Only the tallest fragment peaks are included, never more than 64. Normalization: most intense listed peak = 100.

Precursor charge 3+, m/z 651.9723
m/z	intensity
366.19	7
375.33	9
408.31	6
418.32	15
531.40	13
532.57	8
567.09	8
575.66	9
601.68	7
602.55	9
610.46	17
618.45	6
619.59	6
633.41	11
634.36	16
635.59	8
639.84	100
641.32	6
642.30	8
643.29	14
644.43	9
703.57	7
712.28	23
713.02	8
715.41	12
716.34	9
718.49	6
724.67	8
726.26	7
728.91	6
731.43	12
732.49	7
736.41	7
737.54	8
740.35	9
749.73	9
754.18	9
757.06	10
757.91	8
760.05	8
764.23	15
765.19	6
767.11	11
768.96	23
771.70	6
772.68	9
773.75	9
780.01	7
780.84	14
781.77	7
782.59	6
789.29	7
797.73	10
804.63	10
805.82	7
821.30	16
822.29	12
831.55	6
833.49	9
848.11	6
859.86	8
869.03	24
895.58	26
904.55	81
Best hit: EADM(+15.99)SLNFEEQILEAAK - probable
Modified residues: oxidation on M4; Elemental formula: C83H132N20O32S; Theoretical neutral mass: 1952.9037 Da; Error: -4.4 ppm; Intensity explained: 24%; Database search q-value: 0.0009; Measured neutral mass: 1952.895 Da
Peaks accounted for: y4 418.32 | y5 531.40 | b12^2 712.28 | b13^2 768.96 | b14^2 833.49 | b16-H2O^2 895.58 | b16^2 904.55

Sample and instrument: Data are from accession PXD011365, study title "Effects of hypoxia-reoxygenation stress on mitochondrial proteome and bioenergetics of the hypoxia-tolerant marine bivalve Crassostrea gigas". The sample analysed here came from Magallana gigas. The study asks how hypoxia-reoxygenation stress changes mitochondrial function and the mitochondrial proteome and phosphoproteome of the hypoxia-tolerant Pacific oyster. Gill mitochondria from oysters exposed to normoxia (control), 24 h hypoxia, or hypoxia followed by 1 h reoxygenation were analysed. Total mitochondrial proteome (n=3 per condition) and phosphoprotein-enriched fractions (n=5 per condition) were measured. Protease for the digest: trypsin. Fragmentation method: CID. Expect fragment mass errors of up to 0.5 m/z.